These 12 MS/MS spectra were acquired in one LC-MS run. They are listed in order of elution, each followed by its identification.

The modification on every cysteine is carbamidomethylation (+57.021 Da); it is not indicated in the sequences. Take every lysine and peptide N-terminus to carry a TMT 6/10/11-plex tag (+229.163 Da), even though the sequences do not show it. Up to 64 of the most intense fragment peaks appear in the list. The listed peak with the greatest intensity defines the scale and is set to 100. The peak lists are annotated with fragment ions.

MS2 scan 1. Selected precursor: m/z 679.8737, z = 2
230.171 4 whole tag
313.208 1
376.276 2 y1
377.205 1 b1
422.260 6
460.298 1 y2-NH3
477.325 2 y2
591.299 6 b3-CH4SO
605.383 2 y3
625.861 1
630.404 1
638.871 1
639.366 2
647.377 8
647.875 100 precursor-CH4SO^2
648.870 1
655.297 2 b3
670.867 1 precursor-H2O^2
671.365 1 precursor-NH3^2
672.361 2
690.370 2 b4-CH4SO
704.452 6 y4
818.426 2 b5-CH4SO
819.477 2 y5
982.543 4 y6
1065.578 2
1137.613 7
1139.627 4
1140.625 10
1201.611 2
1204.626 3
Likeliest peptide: M[Oxidation]YDVQTK, 90%
Chemical formula: C54[13C]8H101N11[15N]2O18S | Precursor error: +0.8 ppm | Backbone bonds with an ion: 6 of 6 | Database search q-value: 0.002 | Species: Chlamydomonas reinhardtii

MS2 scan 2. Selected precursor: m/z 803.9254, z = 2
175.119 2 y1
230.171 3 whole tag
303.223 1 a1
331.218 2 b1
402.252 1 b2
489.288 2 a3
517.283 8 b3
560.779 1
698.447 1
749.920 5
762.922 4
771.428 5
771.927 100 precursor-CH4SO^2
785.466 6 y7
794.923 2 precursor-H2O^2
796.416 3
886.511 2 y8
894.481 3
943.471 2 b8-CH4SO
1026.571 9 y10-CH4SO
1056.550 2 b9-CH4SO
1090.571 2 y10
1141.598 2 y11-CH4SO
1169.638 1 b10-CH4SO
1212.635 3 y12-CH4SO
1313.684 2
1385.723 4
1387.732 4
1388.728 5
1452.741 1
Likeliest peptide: TADGM[Oxidation]TANLLQAR, 99%
Chemical formula: C63[13C]4H116N19[15N]O23S | Precursor error: +0.9 ppm | Backbone bonds with an ion: 6 of 12 | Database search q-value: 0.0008 | Species: Chlamydomonas reinhardtii

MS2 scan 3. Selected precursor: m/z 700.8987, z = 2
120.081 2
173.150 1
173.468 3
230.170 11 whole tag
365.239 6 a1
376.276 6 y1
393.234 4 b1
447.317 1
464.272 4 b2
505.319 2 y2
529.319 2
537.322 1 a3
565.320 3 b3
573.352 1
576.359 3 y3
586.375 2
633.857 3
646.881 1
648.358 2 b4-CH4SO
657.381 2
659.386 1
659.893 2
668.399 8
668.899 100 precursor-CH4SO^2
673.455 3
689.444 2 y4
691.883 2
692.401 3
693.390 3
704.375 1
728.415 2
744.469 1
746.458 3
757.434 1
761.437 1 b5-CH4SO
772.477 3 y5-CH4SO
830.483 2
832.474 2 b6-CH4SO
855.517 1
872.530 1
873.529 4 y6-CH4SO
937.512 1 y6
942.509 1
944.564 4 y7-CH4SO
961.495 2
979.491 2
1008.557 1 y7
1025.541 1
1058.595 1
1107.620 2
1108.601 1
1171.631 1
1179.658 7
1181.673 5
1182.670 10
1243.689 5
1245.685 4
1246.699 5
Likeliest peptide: YATM[Oxidation]LAEK, 90%
Chemical formula: C57[13C]8H107N11[15N]2O18S | Precursor error: +3.0 ppm | Backbone bonds with an ion: 7 of 7 | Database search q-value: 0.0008 | Species: Chlamydomonas reinhardtii

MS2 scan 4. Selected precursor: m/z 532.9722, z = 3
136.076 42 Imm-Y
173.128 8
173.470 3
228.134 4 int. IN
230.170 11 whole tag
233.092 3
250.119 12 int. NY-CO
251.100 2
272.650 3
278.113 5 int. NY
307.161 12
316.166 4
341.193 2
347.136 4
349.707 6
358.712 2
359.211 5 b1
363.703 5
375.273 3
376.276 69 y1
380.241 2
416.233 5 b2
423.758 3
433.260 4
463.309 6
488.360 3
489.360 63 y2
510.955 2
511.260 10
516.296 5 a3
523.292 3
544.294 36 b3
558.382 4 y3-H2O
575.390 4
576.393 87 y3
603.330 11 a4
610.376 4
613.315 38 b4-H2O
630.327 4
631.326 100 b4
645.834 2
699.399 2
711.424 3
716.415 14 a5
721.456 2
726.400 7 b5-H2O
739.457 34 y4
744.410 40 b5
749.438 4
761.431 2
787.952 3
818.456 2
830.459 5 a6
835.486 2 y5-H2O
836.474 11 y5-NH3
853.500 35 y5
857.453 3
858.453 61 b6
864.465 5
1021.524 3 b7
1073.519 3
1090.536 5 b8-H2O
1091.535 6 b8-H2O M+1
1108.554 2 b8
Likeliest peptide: EGQSINYSLK, 99%
Chemical formula: C65[13C]8H119N15[15N]2O22 | Precursor error: +1.4 ppm | Backbone bonds with an ion: 9 of 9 | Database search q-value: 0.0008 | Species: Chlamydomonas reinhardtii

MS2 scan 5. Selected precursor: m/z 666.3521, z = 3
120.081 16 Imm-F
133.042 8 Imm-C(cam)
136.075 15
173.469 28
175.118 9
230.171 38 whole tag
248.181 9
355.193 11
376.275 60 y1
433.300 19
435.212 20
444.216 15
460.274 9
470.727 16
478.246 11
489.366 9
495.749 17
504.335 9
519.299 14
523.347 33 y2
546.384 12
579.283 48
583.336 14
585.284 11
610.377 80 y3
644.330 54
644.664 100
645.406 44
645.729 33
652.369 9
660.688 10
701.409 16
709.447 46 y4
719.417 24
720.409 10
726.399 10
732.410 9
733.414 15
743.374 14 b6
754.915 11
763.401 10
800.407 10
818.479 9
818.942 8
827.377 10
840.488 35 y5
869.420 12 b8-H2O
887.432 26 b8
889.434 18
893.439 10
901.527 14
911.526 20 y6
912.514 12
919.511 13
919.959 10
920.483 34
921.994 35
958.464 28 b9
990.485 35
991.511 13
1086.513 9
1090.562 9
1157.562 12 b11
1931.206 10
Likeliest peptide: APAGGCGSAQAMVSFK, 99%
Chemical formula: C80[13C]8H143N21[15N]2O25S2 | Precursor error: +3.4 ppm | Backbone bonds with an ion: 9 of 15 | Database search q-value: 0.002 | Species: Chlamydomonas reinhardtii

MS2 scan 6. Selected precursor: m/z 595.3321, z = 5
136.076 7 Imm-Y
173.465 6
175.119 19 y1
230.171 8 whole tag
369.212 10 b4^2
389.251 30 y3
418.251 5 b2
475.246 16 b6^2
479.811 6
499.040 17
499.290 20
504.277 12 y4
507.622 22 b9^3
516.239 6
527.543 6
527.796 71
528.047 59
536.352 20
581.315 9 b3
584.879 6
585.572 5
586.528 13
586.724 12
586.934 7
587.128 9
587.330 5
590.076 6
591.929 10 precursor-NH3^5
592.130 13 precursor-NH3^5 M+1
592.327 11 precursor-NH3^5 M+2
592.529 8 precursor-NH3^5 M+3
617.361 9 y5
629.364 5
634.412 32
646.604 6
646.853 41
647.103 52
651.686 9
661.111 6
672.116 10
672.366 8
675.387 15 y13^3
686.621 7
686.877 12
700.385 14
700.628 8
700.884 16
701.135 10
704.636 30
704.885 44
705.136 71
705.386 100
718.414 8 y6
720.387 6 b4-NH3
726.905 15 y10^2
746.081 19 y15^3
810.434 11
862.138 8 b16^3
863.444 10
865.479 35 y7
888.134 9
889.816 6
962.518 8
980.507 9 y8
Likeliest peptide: STYRPDKVDKDDFTLDTLR, 99%
Chemical formula: C123[13C]12H217N30[15N]3O41 | Precursor error: +0.6 ppm | Backbone bonds with an ion: 12 of 18 | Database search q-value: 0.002

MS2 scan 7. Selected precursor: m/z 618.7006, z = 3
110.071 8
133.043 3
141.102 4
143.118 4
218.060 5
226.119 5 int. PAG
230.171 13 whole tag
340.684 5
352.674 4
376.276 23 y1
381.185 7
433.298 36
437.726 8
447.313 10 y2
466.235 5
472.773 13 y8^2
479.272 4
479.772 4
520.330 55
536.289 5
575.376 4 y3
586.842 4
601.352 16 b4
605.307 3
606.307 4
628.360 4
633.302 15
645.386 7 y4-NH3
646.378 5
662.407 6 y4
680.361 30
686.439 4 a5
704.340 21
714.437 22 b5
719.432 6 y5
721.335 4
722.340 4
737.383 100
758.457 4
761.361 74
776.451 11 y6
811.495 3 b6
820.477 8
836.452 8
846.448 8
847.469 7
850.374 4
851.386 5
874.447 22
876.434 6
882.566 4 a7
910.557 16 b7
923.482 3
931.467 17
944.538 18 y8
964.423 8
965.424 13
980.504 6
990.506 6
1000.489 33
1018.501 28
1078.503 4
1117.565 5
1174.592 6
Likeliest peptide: SGINLPVPAGGSQAK, 99%
Chemical formula: C76[13C]8H142N20[15N]2O24 | Precursor error: +1.3 ppm | Backbone bonds with an ion: 10 of 14 | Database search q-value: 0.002 | Species: Chlamydomonas reinhardtii

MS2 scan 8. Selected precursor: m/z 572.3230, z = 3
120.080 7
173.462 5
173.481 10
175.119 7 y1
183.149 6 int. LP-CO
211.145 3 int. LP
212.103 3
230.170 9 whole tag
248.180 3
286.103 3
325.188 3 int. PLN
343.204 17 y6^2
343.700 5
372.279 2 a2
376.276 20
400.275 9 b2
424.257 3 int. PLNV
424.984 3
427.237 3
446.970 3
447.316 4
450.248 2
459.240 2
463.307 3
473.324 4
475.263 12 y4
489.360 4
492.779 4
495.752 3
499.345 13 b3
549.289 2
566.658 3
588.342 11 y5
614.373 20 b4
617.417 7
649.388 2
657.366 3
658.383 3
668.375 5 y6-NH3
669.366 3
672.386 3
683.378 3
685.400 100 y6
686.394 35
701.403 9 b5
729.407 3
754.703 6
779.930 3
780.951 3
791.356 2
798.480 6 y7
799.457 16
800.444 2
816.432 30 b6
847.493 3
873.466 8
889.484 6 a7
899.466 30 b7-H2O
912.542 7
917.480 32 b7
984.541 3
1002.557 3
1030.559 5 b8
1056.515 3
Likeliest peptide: GIVDSDTLPLNVSR, 99%
Chemical formula: C71[13C]4H128N19[15N]O25 | Precursor error: +0.4 ppm | Backbone bonds with an ion: 10 of 13 | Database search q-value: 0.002 | Species: Chlamydomonas reinhardtii

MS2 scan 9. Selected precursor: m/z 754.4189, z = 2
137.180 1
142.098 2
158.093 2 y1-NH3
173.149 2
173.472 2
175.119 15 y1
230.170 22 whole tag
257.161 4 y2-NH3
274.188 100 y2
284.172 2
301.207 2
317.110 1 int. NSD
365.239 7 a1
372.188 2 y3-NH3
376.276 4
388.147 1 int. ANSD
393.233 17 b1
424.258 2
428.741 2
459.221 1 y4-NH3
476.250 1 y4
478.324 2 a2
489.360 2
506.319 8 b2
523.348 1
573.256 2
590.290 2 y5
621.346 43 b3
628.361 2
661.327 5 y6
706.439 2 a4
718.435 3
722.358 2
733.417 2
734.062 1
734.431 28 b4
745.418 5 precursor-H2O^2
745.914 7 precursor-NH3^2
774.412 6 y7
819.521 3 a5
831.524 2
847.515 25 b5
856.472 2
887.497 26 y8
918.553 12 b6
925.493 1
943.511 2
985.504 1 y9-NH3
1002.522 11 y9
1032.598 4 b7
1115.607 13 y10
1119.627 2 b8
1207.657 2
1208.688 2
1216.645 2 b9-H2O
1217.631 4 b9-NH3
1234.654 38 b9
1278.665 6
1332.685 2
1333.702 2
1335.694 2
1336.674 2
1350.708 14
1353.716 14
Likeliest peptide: YLDLIANSDVR, 99%
Chemical formula: C64[13C]4H111N16[15N]O21 | Precursor error: -0.8 ppm | Backbone bonds with an ion: 10 of 10 | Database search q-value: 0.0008 | Species: Chlamydomonas reinhardtii

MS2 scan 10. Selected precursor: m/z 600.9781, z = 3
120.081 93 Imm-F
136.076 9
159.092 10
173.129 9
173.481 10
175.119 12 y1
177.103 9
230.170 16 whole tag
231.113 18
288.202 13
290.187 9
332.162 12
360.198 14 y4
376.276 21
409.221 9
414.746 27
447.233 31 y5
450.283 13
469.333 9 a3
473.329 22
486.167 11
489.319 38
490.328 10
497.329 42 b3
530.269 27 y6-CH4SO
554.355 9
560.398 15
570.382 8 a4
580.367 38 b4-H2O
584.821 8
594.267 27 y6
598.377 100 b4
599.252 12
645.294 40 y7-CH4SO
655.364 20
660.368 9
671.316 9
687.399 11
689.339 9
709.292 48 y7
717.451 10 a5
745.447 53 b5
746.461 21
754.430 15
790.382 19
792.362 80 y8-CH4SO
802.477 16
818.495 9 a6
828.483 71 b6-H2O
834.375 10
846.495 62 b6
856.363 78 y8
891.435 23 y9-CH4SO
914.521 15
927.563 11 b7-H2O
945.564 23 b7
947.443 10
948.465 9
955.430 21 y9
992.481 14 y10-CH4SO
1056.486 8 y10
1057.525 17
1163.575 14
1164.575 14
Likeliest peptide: GPLTFTVFDM[Oxidation]SGAGR, 99%
Chemical formula: C77[13C]4H126N19[15N]O24S | Precursor error: +2.5 ppm | Backbone bonds with an ion: 10 of 14 | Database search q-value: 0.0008 | Species: Chlamydomonas reinhardtii

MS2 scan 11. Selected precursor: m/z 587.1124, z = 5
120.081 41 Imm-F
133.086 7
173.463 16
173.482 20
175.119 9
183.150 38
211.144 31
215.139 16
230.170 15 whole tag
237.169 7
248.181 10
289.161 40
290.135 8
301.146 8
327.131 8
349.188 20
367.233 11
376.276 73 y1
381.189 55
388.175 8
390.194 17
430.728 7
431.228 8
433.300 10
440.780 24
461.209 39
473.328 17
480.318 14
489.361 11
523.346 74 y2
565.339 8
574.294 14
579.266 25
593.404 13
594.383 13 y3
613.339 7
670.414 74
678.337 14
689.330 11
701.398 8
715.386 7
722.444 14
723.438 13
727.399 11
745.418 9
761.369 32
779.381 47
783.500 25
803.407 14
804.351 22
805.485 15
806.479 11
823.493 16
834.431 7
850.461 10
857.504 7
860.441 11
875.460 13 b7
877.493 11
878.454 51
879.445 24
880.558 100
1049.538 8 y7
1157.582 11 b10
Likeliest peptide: TAGPDFGPNAPPATVFLPNDEAFK, 90%
Chemical formula: C130[13C]8H205N29[15N]2O39 | Precursor error: +1.2 ppm | Backbone bonds with an ion: 6 of 23 | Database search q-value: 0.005 | Species: Chlamydomonas reinhardtii

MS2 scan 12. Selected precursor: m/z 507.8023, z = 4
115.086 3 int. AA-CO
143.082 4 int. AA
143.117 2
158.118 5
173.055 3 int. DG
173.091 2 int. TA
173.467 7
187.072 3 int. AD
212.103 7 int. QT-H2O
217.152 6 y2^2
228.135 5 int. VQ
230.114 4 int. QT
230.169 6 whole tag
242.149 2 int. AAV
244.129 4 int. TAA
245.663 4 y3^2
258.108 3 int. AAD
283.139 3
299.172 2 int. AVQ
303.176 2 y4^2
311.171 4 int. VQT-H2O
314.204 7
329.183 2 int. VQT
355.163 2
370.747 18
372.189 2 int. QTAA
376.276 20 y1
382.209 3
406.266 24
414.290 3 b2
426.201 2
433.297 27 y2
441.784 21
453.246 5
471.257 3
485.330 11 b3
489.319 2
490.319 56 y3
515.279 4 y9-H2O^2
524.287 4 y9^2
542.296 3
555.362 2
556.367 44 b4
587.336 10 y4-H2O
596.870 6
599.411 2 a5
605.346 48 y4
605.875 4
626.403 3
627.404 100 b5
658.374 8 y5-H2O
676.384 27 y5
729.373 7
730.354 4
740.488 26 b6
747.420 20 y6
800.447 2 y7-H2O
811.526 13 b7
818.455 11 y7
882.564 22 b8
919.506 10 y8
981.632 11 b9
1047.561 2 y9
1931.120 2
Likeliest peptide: LAAAALAAVQTAAADGGK, 99%
Chemical formula: C83[13C]8H156N22[15N]2O27 | Precursor error: +1.0 ppm | Backbone bonds with an ion: 16 of 17 | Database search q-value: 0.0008 | Species: Chlamydomonas reinhardtii

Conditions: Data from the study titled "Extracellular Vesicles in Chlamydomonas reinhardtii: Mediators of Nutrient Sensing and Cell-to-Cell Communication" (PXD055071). The sample was sourced from Chlamydomonas reinhardtii. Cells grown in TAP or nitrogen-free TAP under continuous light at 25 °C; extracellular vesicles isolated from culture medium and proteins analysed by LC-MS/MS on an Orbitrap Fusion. Conditions of this sample: material: extracellular vesicles from culture medium. Proteins were digested with trypsin. Instrument: Orbitrap Fusion; fragmentation: HCD.